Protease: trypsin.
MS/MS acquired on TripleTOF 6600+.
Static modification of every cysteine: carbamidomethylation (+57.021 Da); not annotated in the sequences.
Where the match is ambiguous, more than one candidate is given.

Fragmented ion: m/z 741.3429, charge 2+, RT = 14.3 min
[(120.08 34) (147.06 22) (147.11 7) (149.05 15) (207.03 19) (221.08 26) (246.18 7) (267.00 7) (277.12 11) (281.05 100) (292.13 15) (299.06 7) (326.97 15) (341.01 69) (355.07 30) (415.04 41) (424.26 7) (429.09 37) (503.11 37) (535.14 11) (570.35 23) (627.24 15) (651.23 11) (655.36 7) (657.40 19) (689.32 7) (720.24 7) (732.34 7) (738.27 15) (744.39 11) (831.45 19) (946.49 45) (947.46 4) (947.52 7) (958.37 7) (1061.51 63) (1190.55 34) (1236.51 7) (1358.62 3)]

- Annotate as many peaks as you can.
  1061.51 [y10], 946.49 [y9], 1190.55 [y11], 120.08 [imm F], 570.35 [y5], 657.40 [y6], 831.45 [y8], 292.13 [b3], 738.27 [b7], 651.23 [b6], 147.11 [y1], 246.18 [y2], 689.32 [y13-NH3++], 720.24 [b7-H2O], 732.34 [p-H2O++], 1236.51 [b12]

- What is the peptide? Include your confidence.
  SGFEDDSSSPNIVK (prob. 0.99)